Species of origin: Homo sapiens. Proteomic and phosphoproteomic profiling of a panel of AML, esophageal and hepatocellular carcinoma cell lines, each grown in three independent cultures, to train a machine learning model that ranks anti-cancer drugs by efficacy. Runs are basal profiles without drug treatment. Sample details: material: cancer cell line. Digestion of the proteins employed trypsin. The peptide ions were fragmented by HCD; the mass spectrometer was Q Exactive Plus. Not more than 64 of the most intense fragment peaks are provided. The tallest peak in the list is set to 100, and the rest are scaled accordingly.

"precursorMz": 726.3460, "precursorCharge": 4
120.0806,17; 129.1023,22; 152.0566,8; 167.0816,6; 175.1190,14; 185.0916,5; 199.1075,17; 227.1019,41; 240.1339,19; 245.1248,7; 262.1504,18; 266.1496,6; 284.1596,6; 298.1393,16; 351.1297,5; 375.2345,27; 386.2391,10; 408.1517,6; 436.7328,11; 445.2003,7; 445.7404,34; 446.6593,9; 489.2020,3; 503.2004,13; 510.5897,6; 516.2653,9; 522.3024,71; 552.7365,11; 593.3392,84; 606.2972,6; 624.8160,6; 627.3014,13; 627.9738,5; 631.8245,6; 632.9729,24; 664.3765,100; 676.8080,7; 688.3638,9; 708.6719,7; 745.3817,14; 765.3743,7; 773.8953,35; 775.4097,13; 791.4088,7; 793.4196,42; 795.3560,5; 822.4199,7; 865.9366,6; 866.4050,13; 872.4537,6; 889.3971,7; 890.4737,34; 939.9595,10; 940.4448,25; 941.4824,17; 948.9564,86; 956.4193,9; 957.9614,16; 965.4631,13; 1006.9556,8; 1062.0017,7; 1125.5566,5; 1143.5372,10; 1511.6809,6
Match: KEKPELSEPSHLNGPSS(ph)DPEAAFLSR, 0.75 or KEKPELSEPSHLNGPS(ph)SDPEAAFLSR, 0.20
Localization is not certain.
Protein match: Serine/threonine-protein kinase WNK1 (WNK1, Q9H4A3)
Protein positions: 1996-2021
Neutral mass: 2901.355 Da
Assigned peaks for the leading candidate: y1 (175.12); y2 (262.15); y3 (375.23); y4 (522.30); y5 (593.34); y6 (664.38); y7 (793.42); y8 (890.47); y8 2+ (445.74); y16 2+ (889.40); b3 (386.24); b11 2+ (631.82); b12 2+ (688.36); b13 2+ (745.38); b14 2+ (773.90); b14 3+ (516.27); b15 2+ (822.42); b16 2+ (865.94); b18 2+ (1006.96); y2-NH3 (245.12); y7-H2O (775.41); y8-H2O (872.45); y8-H2O 2+ (436.73); b2-H2O (240.13); b18-H3PO4 2+ (957.96); int PS-H2O (167.08); int PS (185.09); int PE-CO (199.11); int PE (227.10); int PEA (298.14); int PSHLNG (606.30); Imm-F (120.08)